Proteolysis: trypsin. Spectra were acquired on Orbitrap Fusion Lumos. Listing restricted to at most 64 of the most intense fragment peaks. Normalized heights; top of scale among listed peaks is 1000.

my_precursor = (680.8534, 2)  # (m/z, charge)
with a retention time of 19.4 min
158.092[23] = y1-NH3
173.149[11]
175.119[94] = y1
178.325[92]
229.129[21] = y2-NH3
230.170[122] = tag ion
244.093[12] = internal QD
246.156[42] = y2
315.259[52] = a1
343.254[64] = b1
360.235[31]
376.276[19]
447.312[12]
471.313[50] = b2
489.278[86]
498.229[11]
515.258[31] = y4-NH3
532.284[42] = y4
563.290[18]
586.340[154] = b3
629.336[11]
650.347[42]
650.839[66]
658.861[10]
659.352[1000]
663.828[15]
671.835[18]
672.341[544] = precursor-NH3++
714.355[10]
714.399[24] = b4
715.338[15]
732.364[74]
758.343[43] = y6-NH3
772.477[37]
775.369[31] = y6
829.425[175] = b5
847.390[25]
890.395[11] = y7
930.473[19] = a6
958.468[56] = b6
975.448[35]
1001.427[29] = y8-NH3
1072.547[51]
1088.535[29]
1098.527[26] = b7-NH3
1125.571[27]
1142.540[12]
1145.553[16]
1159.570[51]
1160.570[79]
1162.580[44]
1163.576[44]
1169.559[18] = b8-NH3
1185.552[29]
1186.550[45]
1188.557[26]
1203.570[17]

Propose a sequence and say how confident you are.
[TMT6plex]-LQDQDER[Deamidated]AR (0.90)

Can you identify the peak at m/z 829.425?
The m/z 829.425 peak is b5, meaning the first 5 residues (LQDQD), charge 1+.

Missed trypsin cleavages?
Missed sites: 0.

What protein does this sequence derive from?
Histidine-rich calcium-binding protein (Hrc, Q9WVE4), residues 486 to 494.

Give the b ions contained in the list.
b1, b2, b3, b4, b5 and b6.